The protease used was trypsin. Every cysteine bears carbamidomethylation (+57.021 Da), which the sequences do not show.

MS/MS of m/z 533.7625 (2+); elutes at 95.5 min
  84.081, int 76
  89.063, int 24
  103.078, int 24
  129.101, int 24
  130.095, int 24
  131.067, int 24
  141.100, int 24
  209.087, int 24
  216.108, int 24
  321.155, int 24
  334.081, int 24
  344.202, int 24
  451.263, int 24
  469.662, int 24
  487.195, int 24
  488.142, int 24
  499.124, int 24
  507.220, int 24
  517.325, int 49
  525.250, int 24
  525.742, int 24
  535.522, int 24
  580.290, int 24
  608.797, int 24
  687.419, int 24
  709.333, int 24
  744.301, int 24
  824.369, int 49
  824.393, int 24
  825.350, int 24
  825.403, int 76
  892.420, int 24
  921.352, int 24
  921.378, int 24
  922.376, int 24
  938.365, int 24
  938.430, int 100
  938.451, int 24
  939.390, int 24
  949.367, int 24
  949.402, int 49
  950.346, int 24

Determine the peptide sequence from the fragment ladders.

For precursor m/z 533.7625 and charge 2+: neutral mass 1065.510 Da.

y ladder (C-terminus first), start = water + proton (19.018):
y? 451.263: +432.245 = a gap (residues unknown)
y? 580.290: +129.027 = E
y? 709.333: +129.043 = E
y? 824.369: +115.036 = D
y? 938.430: +114.061 = N
Last y ion to whole peptide (MH+): 128.09 = K

Sequence with mass gaps: KNDEE(432.245 Da).

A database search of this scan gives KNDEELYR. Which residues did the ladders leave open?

The gap of 432.245 is LYR, calculated 432.249.
Its calculated mass is 1065.509 Da, and the precursor gives 1065.510.

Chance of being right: 99%
Assignments:
y7: 938.43
K-NH3 immonium: 84.08
y6: 824.37
y2-NH3: 321.16
y3: 451.26
b4: 487.20
precursor-NH3 2+: 525.25
y4: 580.29
y5: 709.33
b7: 892.42
y7-NH3: 921.38
y7-NH3 isotope: 922.38